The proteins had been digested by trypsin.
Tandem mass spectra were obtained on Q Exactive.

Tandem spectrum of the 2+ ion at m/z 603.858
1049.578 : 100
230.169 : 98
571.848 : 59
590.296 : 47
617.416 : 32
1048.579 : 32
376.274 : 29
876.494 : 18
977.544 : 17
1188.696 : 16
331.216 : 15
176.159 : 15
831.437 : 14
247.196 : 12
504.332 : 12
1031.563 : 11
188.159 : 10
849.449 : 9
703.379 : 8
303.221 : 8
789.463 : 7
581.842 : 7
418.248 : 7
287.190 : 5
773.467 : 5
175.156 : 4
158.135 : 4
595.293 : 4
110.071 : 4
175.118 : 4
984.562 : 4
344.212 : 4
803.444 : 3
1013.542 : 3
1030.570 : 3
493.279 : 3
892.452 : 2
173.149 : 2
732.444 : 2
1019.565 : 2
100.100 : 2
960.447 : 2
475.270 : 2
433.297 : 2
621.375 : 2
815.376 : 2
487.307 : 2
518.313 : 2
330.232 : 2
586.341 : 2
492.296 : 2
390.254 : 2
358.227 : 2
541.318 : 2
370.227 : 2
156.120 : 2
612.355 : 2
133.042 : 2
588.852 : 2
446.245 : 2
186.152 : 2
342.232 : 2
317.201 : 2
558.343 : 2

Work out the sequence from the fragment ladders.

In neutral form, the 2+ precursor at m/z 603.858 has a mass of 1205.701 Da.

y ladder, starting at 19.018 for water plus a proton, read from the C-terminus:
y1 376.274: +357.256 = K(+229.16)
y2 504.332: +128.058 = Q
y3 617.416: +113.084 = L/I
y4 732.444: +115.028 = D
y5 789.463: +57.019 = G
y6 876.494: +87.031 = S
End of the y ladder to MH+: 330.21 = T with the terminal +229.16

b ladder as read from the N-terminus, with a proton (1.007) as the base:
b1 331.216: +330.209 = T with the terminal +229.16
b2 418.248: +87.032 = S
b3 475.270: +57.022 = G
b4 590.296: +115.026 = D
b5 703.379: +113.083 = L/I
b6 831.437: +128.058 = Q
Gap between the last b ion and the whole peptide (MH+, less water): 357.26 = K(+229.16)

The matched sequence, (+229.16)-TSGDLQK(+229.16), has a theoretical mass of 1205.702 Da. Note that the steps do not separate L from I.

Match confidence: confident
Peaks accounted for: 230.169 cleaved tag, 590.296 b4, 617.416 y3, 376.274 y1, 876.494 y6, 331.216 b1, 831.437 b6, 504.332 y2, 703.379 b5, 303.221 a1, 789.463 y5, 418.248 b2, 803.444 a6, 732.444 y4, 475.270 b3, 487.307 y2-NH3, 390.254 a2